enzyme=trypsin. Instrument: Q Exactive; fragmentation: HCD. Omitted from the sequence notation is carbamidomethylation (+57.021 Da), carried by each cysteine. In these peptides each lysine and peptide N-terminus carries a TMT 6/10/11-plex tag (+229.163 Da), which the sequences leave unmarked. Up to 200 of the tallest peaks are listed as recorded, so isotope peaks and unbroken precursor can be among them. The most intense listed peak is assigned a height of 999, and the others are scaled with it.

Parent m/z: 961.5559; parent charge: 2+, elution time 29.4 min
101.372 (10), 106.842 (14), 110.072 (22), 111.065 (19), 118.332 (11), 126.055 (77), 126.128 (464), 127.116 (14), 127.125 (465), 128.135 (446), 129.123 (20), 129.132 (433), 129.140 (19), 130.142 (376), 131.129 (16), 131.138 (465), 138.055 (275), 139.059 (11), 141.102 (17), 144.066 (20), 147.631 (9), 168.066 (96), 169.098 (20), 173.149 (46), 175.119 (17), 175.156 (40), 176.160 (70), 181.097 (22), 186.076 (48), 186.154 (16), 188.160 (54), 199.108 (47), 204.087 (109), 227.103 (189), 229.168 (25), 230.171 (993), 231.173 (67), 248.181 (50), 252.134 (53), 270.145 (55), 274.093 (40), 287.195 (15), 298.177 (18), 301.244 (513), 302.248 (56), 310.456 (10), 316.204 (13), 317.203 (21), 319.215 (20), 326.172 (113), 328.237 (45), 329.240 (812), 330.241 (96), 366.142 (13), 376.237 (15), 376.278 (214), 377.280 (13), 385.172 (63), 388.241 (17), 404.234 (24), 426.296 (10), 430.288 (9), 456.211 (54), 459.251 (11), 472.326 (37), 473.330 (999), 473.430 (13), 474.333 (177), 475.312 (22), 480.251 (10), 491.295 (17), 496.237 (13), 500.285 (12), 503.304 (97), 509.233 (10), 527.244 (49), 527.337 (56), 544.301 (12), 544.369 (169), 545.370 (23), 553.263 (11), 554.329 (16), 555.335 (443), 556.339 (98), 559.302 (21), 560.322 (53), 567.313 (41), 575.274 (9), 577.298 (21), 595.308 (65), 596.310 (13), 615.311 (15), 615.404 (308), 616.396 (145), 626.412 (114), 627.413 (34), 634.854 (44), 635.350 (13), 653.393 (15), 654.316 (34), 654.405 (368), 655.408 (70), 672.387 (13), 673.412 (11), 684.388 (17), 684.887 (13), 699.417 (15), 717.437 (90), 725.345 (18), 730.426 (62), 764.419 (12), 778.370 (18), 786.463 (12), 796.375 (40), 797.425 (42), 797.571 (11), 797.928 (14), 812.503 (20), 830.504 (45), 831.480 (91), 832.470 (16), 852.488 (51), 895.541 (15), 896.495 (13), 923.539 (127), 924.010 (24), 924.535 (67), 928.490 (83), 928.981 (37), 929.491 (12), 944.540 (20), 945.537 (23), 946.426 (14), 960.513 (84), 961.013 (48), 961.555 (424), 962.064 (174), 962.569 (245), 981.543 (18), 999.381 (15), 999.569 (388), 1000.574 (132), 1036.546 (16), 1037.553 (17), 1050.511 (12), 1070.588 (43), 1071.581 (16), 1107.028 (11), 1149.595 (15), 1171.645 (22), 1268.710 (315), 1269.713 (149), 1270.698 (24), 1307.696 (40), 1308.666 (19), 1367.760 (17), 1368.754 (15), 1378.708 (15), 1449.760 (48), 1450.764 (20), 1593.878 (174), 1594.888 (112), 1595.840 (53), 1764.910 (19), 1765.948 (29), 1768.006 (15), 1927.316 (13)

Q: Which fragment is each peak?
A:
376.278 y1
473.330 y2
544.369 y3
615.404 y4
730.426 y5
831.480 y6
999.569 y8
500.285 y8^2
1070.588 y9
1171.645 y10
1268.710 y11
634.854 y11^2
1367.760 y12
684.388 y12^2
1593.878 y14
797.425 y14^2
329.240 b1
426.296 b2
555.335 b3
654.405 b4
852.488 b6
923.539 b7
1307.696 b11
1449.760 b13
981.543 y8-H2O
301.244 a1
527.337 a3
626.412 a4
895.541 a7
961.555 precursor^2
141.102 internal AP-CO
169.098 internal AP
181.097 internal PT-H2O
199.108 internal PT
227.103 internal PE
252.134 internal PTA-H2O
270.145 internal PTA
298.177 internal VPT
326.172 internal PEV
385.172 internal PATD
456.211 internal PATDA
527.244 internal PATDAA
595.308 internal PEVPTA
230.171 intact tag
126.128 reporter
127.125 reporter
128.135 reporter
129.132 reporter
129.140 reporter
130.142 reporter
131.138 reporter
231.173 intact tag M+1
302.248 a1 M+1
330.241 b1 M+1
377.280 y1 M+1
474.333 y2 M+1
545.370 y3 M+1
556.339 b3 M+1
596.310 internal PEVPTA M+1
627.413 a4 M+1
635.350 y11^2 M+1
655.408 b4 M+1
684.887 y12^2 M+1
797.928 y14^2 M+1
924.535 b7 M+1
962.064 precursor^2 M+1
962.569 precursor^2 M+2
1000.574 y8 M+1
1269.713 y11 M+1
1368.754 y12 M+1
1450.764 b13 M+1
1594.888 y14 M+1

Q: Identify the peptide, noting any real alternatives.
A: VPEVPTAPATDAAPK
Estimated probability: 99%
Other possibilities: none

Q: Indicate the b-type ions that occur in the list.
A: b1, b2, b3, b4, b6, b7, b11 and b13.

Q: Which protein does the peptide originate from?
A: Septin-9 (SEPTIN9, Q9UHD8), residues 172 to 186.

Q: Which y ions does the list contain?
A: y1, y2, y3, y4, y5, y6, y8, y9, y10, y11, y12 and y14.

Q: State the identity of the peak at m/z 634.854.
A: What appears at m/z 634.854 is y11^2, namely the last 11 residues (PTAPATDAAPK), charge 2+.